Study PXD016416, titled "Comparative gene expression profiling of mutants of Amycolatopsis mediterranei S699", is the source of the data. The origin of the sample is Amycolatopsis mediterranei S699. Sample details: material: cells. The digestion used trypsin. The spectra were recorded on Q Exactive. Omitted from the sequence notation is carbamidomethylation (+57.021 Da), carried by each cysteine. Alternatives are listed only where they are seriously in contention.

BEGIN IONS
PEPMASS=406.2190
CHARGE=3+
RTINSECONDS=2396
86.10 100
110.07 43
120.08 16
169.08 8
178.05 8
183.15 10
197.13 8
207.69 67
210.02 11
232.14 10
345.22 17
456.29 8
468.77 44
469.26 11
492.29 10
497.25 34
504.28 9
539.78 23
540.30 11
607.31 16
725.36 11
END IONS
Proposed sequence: RPGGELDFLGR
P(correct): 0.99
Modifications: none | Error: -0.7 ppm | Explained intensity: 45% | Bonds covered: 5 of 10 | Measured neutral mass: 1215.635 Da | Residues the ladder does not order: R1-E5, G10-R11
Fragment ions: imm L/I 86.10, b5 497.25, y3 345.22, imm F 120.08, y5 607.31, b7 725.36, y4 492.29, y2 232.14